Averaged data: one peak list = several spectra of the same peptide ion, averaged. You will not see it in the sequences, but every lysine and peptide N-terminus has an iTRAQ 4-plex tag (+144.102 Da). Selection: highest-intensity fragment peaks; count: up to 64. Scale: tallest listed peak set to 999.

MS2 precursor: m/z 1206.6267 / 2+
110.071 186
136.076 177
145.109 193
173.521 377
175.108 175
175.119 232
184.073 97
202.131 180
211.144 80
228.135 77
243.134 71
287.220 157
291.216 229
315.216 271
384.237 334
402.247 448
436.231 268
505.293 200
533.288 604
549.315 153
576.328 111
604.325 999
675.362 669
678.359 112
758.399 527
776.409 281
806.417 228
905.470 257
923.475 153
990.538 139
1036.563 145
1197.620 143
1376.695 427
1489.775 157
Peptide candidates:
* GLSMAATFIGNNTAIQEIFNR	0.99
PTMs: only the fixed ones | Calculated mass: 2411.2389 Da
Interpreted peaks:
m/z 145.11: whole tag
m/z 175.12: y1
m/z 202.13: b1
m/z 243.13: internal EI
m/z 287.22: a2
m/z 315.22: b2
m/z 384.24: b3-H2O
m/z 402.25: b3
m/z 436.23: y3
m/z 505.29: a4
m/z 533.29: b4
m/z 549.32: y4
m/z 576.33: a5
m/z 604.33: b5
m/z 675.36: b6
m/z 678.36: y5
m/z 758.40: b7-H2O
m/z 776.41: b7
m/z 806.42: y6
m/z 905.47: b8-H2O
m/z 923.48: b8
m/z 990.54: y8
m/z 1036.56: b9
m/z 1197.62: precursor-H2O++
m/z 1376.70: y12
m/z 1489.78: y13

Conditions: Sample organism: Plasmodium falciparum. The technique used to fragment the peptides was HCD.